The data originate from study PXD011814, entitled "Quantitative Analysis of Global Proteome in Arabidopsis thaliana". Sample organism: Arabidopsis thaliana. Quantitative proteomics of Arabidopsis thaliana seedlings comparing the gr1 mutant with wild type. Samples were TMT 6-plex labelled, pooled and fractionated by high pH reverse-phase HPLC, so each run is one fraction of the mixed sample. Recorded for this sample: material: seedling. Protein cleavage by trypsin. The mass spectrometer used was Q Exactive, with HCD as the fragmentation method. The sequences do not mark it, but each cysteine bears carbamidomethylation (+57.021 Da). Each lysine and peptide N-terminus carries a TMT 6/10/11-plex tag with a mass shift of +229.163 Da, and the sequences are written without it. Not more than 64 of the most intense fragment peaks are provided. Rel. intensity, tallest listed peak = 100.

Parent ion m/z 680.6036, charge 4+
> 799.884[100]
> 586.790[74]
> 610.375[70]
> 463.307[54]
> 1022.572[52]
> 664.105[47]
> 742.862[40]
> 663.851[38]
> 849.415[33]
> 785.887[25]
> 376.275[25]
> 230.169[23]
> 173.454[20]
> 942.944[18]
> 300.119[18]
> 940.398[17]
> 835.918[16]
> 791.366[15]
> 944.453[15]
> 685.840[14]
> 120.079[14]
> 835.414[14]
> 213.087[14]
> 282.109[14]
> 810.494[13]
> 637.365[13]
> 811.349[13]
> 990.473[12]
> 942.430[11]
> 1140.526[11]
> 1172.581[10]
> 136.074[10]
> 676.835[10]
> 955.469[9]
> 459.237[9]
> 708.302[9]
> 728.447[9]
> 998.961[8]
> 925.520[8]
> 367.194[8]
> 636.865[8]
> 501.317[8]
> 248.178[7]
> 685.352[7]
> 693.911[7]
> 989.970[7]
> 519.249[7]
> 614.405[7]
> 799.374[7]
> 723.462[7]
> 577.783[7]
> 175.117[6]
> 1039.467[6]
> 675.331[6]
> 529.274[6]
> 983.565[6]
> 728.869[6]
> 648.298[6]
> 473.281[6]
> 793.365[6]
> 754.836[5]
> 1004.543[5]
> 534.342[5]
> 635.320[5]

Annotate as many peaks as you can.
  376.275 y1 +K
  463.307 y2 +S
  610.375 y3 +F
  723.462 y4 +I
  810.494 y5 +S
  925.520 y6 +D
  1022.572 y7 +P
  459.237 b2 +ND
  529.274 b7 2+
  1172.581 b8 +D
  586.790 b8 2+
  635.320 b9 2+ +P
  685.840 b10 2+ +T
  742.862 b11 2+ +N
  799.884 b12 2+ +N
  849.415 b13 2+ +V
  955.469 b15 2+ +PD
  998.961 b16 2+ +S
  577.783 b8-H2O 2+
  676.835 b10-H2O 2+
  791.366 b12-NH3 2+
  989.970 b16-H2O 2+
  213.087 internal-DP
  282.109 internal-PDS-H2O
  300.119 internal-PDS
  120.079 Imm-F
  230.169 whole tag
  990.473 b16-H2O 2+ isotope

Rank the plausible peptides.
- NDVVREDDPTNNVPDSIFSK 0.99
Apparently also in the isolation window: GITINTATVEYETENR [z=3] - y4 519.249, b4 614.405, y5 648.298, b5 728.447, y7 940.398, y8 1039.467